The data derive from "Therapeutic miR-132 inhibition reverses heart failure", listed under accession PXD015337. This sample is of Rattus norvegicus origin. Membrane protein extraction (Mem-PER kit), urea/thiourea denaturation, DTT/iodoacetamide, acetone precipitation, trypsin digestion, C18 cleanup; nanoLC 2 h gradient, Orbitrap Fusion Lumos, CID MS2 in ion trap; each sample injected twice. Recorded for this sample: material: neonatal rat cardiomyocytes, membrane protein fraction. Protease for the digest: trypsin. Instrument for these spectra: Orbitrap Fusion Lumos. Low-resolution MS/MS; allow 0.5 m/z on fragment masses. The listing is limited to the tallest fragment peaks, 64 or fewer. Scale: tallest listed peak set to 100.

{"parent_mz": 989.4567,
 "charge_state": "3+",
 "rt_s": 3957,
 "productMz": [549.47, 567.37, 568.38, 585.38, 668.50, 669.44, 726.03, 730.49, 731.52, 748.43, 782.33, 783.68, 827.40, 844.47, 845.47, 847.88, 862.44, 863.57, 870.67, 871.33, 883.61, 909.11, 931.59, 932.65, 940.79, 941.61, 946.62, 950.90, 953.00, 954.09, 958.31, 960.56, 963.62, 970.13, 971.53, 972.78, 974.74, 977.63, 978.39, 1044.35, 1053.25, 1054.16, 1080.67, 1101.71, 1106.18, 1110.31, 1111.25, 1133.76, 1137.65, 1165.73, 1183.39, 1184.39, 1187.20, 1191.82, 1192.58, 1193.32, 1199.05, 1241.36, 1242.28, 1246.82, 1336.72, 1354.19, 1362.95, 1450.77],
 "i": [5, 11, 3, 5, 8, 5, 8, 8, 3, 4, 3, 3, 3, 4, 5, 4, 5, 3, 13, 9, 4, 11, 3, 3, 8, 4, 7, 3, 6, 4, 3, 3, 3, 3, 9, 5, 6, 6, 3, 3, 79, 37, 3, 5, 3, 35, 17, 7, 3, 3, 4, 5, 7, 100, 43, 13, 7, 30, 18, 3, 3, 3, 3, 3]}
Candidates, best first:
1) ELDKVYNPQNAEDDMIEMEEERLR (prob. 90%)
Modifications: none
Precursor mass error: +1.7 ppm
Bonds covered: 10 of 23
Source protein: Nucleobindin-2 (Nucb2, Q9JI85)
Position in protein: 273-296
Precursor neutral mass: 2965.348 Da
Order taken from the database: E1-L2, P8-N10, E12-D13, M15-R24
Peaks accounted for:
  668.50 y10++
  1450.77 y11
  726.03 y11++
  847.88 y13++
  883.61 y14++
  1053.25 y17++
  1110.31 y18++
  1191.82 y19++
  1241.36 y20++
  870.67 y21+++
  909.11 y22+++
  585.38 b5
  748.43 b6
  862.44 b7
  567.37 b5-H2O
  844.47 b7-H2O
  863.57 b7 iso1